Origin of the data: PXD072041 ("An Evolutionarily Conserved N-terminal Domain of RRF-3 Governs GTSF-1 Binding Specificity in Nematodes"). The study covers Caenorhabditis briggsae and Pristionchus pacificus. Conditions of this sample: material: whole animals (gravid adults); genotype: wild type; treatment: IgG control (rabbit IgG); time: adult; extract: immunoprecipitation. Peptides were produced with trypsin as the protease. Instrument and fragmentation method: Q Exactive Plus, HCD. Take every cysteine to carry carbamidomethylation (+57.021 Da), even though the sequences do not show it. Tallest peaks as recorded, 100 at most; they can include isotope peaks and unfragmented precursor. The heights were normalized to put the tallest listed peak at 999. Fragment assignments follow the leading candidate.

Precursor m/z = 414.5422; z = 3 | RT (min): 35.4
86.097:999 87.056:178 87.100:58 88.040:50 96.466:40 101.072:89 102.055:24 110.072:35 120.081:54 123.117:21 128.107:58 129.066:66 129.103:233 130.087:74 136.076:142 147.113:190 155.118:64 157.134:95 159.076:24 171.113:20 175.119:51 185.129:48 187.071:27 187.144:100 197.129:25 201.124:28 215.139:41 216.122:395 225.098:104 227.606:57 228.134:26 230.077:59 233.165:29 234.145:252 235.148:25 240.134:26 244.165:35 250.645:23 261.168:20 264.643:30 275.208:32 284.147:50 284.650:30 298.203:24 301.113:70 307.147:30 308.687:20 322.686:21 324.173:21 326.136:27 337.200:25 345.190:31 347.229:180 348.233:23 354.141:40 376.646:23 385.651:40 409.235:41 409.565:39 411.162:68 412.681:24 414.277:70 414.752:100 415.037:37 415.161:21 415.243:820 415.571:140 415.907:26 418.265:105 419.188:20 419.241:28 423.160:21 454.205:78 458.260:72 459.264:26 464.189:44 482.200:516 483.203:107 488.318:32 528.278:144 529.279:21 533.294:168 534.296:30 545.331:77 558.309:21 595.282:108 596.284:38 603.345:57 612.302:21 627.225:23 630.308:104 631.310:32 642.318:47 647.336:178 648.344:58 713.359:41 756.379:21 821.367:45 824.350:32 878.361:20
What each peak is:
y1 +K	147.113
y2 +S	234.145
y3 +L	347.229
y4 +A	418.265
y5 +D	533.294
y6 +N	647.336
y6(2+)	324.173
b2 +SH	225.098
b3 +E	354.141
b4 +G	411.162
b5 +A	482.200
b6 +L	595.282
b8 +ND	824.350
b8(2+)	412.681
y1-H2O	129.103
y1-NH3	130.087
y4-NH3(2+)	201.124
y6-NH3	630.308
b5-H2O	464.189
b9-NH3	878.361
a5	454.205
internal GA-CO	101.072
internal GA	129.066
internal AL-CO	157.134
internal EG-CO	159.076
internal AL	185.129
internal EG	187.071
internal LN	228.134
internal ND	230.077
internal NDA	301.113
immonium L/I	86.097
immonium N	87.056
immonium D	88.040
immonium E	102.055
immonium H	110.072
immonium L/I isotope	87.100
y2 isotope	235.148
y3 isotope	348.233
b5 isotope	483.203
y5 isotope	534.296
b6 isotope	596.284
y6-NH3 isotope	631.310
y6 isotope	648.344
Putative peptide: SHEGALNDALSK
Match probability: 0.99
PTMs: none
Elemental formula: C51H84N16O20
Theoretical neutral mass: 1240.6048 Da
Explained intensity: 57%
Bonds covered: 10 of 11
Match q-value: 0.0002
Source protein: ATP synthase peripheral stalk subunit OSCP, mitochondrial (WBGene00106410, A0A454XIA8)
Protein's organism: Pristionchus pacificus
Measured neutral mass: 1240.605 Da
Order not fixed by the main ion series: S1-H2